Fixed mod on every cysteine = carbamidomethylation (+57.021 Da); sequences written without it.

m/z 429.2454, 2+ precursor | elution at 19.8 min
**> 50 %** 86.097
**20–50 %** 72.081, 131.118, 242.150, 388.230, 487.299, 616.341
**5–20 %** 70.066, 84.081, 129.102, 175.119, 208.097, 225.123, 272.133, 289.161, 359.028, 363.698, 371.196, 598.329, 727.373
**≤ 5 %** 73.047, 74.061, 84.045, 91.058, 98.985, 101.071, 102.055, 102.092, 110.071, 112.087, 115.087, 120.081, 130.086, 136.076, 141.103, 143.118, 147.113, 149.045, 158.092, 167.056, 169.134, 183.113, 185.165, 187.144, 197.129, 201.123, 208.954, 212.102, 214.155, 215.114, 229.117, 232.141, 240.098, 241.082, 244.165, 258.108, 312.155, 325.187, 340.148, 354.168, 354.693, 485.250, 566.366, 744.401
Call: LQEVVGGR
Estimated confidence: 0.99
Alternative assignments: none close
Formula: C36H64N12O12
Monoisotopic mass: 856.4767 Da
Mass error: -0.5 ppm
Matched intensity: 69%
Bond coverage: 7 of 7
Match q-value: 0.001
Interpreted peaks: 175.119 y1+, 232.141 y2+, 289.161 y3+, 388.230 y4+, 487.299 y5+, 616.341 y6+, 744.401 y7+, 242.150 b2+, 371.196 b3+, 158.092 y1-NH3+, 215.114 y2-NH3+, 272.133 y3-NH3+, 598.329 y6-H2O+, 727.373 y7-NH3+, 363.698 y7-H2O++, 225.123 b2-NH3+, 354.168 b3-NH3+, 214.155 a2+, 201.123 internal EV-CO, 229.117 internal EV, 240.098 internal QE-H2O, 258.108 internal QE, 72.081 imm(V), 84.045 imm(E-H2O), 86.097 imm(L/I), 101.071 imm(Q), 102.055 imm(E), 112.087 imm(R-NH3)

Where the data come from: enzyme=trypsin. Acquisition details: instrument Q Exactive, fragmentation HCD.